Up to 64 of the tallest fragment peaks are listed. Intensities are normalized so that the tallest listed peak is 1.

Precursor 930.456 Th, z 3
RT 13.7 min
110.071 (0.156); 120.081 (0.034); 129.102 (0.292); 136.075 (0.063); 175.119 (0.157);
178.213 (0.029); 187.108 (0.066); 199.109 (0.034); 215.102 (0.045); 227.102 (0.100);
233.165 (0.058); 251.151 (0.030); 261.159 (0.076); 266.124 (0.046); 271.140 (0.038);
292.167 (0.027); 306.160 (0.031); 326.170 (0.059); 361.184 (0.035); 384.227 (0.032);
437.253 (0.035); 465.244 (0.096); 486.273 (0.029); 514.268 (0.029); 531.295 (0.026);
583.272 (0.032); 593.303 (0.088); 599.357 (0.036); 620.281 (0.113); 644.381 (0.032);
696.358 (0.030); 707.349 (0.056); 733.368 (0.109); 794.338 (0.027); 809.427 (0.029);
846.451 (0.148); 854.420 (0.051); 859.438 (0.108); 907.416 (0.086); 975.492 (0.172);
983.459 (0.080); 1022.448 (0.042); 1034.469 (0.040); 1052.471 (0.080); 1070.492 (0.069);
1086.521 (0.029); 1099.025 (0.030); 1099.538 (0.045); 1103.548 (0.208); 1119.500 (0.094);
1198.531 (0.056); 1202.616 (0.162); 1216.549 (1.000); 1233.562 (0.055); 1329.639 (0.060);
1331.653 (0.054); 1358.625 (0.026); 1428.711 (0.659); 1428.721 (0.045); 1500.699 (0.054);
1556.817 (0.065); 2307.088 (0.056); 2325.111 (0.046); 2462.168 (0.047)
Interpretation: DVLHQNFESYKPEVQELIC(+57.02)VADR - confident, 99%
Modifications: carbamidomethylation on C19
Share of listed intensity explained: 59%
Cleavages seen: 19 of 22
Observed mass: 2788.346 Da
Annotation: imm. H at 110.071 | imm. F at 120.081 | imm. Y at 136.075 | y1 at 175.119 | a2 at 187.108 | PE-CO internal at 199.109 | b2 at 215.102 | PE internal at 227.102 | LH internal at 251.151 | HQ internal at 266.124 | YK internal at 292.167 | PEV internal at 326.170 | y3 at 361.184 | a4 at 437.253 | b4 at 465.244 | LIC(+57.02)V internal at 486.273 | PEVQE internal at 583.272 | b5 at 593.303 | y5 at 620.281 | PEVQEL internal at 696.358 | b6 at 707.349 | y6 at 733.368 | y7 at 846.451 | b7 at 854.420 | y8 at 975.492 | b8 at 983.459 | b9-H2O at 1052.471 | b9 at 1070.492 | y9-NH3 at 1086.521 | y18^2+ at 1099.025 | y9 at 1103.548 | y10 at 1202.616 | b10 at 1233.562 | y11 at 1331.653 | y12 at 1428.711 | y13 at 1556.817 | y19-H2O at 2307.088 | y19 at 2325.111 | y20 at 2462.168

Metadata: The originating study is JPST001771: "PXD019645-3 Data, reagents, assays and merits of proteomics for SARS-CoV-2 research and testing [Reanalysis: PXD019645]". Sample details: material: cells. Protease used: trypsin. These spectra were measured on Orbitrap Fusion Lumos.